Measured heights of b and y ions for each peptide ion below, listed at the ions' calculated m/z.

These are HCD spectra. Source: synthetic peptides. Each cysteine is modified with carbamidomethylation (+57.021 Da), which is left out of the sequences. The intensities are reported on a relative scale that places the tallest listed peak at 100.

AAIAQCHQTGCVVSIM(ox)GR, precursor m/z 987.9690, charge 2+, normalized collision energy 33
175.12 ... 33 y(1)
232.14 ... 44 y(2)
256.17 ... 100 b(3)
327.20 ... 83 b(4)
379.18 ... 44 y(3)
455.26 ... 28 b(5)
492.26 ... 6 y(4)
579.29 ... 94 y(5)
615.29 ... 28 b(6)
678.36 ... 33 y(6)
680.83 ... 28 y(12)++
752.35 ... 72 b(7)
760.84 ... 28 y(13)++
777.43 ... 11 y(7)
824.87 ... 22 y(14)++
860.39 ... 50 y(15)++
880.41 ... 83 b(8)
916.93 ... 28 y(16)++
937.46 ... 22 y(8)
981.46 ... 39 b(9)
994.48 ... 61 y(9)
1038.48 ... 22 b(10)
1095.53 ... 94 y(10)
1198.51 ... 11 b(11)
1223.59 ... 56 y(11)
1360.65 ... 50 y(12)
1396.65 ... 39 b(13)
1520.68 ... 22 y(13)

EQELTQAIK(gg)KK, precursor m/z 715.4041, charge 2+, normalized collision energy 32
147.11 ... 13 y(1)
258.11 ... 36 b(2)
275.21 ... 20 y(2)
387.15 ... 38 b(3)
465.79 ... 15 y(7)++
500.24 ... 3 b(4)
517.35 ... 50 y(3)
522.33 ... 12 y(8)++
586.85 ... 18 y(9)++
601.28 ... 3 b(5)
630.43 ... 27 y(4)
650.88 ... 7 y(10)++
701.47 ... 46 y(5)
800.38 ... 5 b(7)
829.53 ... 39 y(6)
930.57 ... 100 y(7)
1043.66 ... 49 y(8)
1172.70 ... 50 y(9)

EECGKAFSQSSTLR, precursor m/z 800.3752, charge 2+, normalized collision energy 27
175.12 ... 11 y(1)
259.09 ... 6 b(2)
288.20 ... 3 y(2)
389.25 ... 5 y(3)
419.12 ... 10 b(3)
476.14 ... 5 b(4)
476.28 ... 6 y(4)
562.81 ... 8 y(10)++
563.31 ... 17 y(5)
591.32 ... 10 y(11)++
604.24 ... 9 b(5)
671.33 ... 90 y(12)++
675.28 ... 23 b(6)
691.37 ... 14 y(6)
735.85 ... 18 y(13)++
778.41 ... 51 y(7)
822.35 ... 13 b(7)
925.47 ... 65 y(8)
996.51 ... 100 y(9)
1037.44 ... 3 b(9)
1124.61 ... 7 y(10)
1181.63 ... 22 y(11)
1341.66 ... 9 y(12)

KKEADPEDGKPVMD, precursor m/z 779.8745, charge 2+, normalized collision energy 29
257.20 ... 16 b(2)
265.09 ... 19 y(2)
386.24 ... 8 b(3)
457.28 ... 8 b(4)
461.21 ... 65 y(4)
549.77 ... 8 b(10)++
572.30 ... 100 b(5)
589.30 ... 5 y(5)
598.30 ... 8 b(11)++
646.32 ... 27 y(6)
647.84 ... 46 b(12)++
713.36 ... 57 b(13)++
715.83 ... 27 y(13)++
761.35 ... 5 y(7)
798.40 ... 5 b(7)
913.43 ... 27 b(8)
970.45 ... 8 b(9)
987.45 ... 73 y(9)
1098.54 ... 43 b(10)
1102.47 ... 8 y(10)
1173.51 ... 5 y(11)
1302.55 ... 11 y(12)

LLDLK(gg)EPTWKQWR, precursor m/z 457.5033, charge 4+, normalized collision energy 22
227.18 ... 25 b(2)
334.52 ... 16 y(7)+++
342.20 ... 14 b(3)
349.22 ... 7 b(5)++
361.20 ... 2 y(2)
402.22 ... 4 y(5)++
413.74 ... 7 b(6)++
452.74 ... 5 y(6)++
455.29 ... 4 b(4)
458.24 ... 33 y(9)+++
489.26 ... 5 y(3)
495.94 ... 25 y(10)+++
501.27 ... 100 y(7)++
534.28 ... 100 y(11)+++
565.79 ... 31 y(8)++
571.97 ... 80 y(12)+++
617.35 ... 3 y(4)
686.86 ... 26 y(9)++
697.42 ... 2 b(5)
743.40 ... 5 y(10)++
800.92 ... 5 y(11)++
803.43 ... 2 y(5)
826.47 ... 3 b(6)

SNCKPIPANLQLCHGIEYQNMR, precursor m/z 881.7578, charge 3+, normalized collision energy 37
175.12 ... 64 y(1)
202.08 ... 57 b(2)
306.16 ... 7 y(2)
362.11 ... 30 b(3)
420.20 ... 14 y(3)
548.26 ... 20 y(4)
574.27 ... 14 y(9)++
587.26 ... 12 b(5)
654.28 ... 7 y(10)++
700.34 ... 12 b(6)
710.83 ... 7 y(11)++
711.32 ... 46 y(5)
797.40 ... 7 b(7)
831.40 ... 5 y(13)++
840.37 ... 37 y(6)
923.94 ... 7 y(15)++
953.45 ... 21 y(7)
972.46 ... 89 y(16)++
1010.47 ... 100 y(8)
1029.01 ... 6 y(17)++
1077.53 ... 12 y(18)++
1147.53 ... 65 y(9)
1307.56 ... 62 y(10)
1420.65 ... 45 y(11)
1548.70 ... 27 y(12)
1661.79 ... 12 y(13)
1775.83 ... 6 y(14)
1943.92 ... 9 y(16)

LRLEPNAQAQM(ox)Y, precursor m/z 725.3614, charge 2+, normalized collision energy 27
182.08 ... 7 y(1)
270.19 ... 8 b(2)
329.12 ... 100 y(2)
362.21 ... 1 b(6)++
383.28 ... 5 b(3)
397.73 ... 11 b(7)++
457.18 ... 19 y(3)
461.76 ... 21 b(8)++
497.28 ... 34 b(9)++
512.32 ... 82 b(4)
528.21 ... 16 y(4)
561.31 ... 23 b(10)++
609.37 ... 3 b(5)
634.82 ... 52 b(11)++
656.27 ... 6 y(5)
723.41 ... 15 b(6)
727.31 ... 3 y(6)
794.45 ... 25 b(7)
922.51 ... 49 b(8)
938.40 ... 18 y(8)
993.55 ... 39 b(9)
1121.61 ... 51 b(10)
1268.64 ... 2 b(11)